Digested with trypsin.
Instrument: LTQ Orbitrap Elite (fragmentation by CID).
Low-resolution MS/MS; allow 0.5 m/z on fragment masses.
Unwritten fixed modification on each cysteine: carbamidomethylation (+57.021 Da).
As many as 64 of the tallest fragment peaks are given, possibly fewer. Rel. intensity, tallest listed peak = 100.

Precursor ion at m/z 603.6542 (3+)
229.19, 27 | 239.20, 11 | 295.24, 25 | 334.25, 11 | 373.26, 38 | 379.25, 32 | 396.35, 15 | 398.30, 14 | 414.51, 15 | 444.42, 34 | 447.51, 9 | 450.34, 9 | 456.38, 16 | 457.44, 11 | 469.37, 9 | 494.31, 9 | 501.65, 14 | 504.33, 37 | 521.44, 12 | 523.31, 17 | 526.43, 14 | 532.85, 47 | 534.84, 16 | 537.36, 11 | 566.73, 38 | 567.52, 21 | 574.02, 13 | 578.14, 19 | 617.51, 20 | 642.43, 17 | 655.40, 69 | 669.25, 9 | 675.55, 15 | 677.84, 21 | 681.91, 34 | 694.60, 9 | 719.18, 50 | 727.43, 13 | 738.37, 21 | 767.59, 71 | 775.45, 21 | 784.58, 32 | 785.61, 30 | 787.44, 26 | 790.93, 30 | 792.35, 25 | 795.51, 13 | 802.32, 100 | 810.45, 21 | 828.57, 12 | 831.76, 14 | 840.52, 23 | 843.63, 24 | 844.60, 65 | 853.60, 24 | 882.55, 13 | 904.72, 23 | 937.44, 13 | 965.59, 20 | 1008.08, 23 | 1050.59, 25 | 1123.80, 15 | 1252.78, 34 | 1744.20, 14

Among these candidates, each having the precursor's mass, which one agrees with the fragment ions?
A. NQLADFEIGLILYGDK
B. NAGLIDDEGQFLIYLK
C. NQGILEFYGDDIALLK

Choice C (NQGILEFYGDDIALLK).

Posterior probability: 99%
Matched peaks: y(3) +LLK (373.26), y(4) +A (444.42), y(7) +DDI (787.44), y(8) +G (844.60), y(9)^2 +Y (504.33), y(10)^2 +F (578.14), y(11)^2 +E (642.43), b(5) (526.43), b(6) +E (655.40), b(7) +F (802.32), b(8) +Y (965.59), b(11) +GDD (1252.78), b(13)^2 +IA (719.18)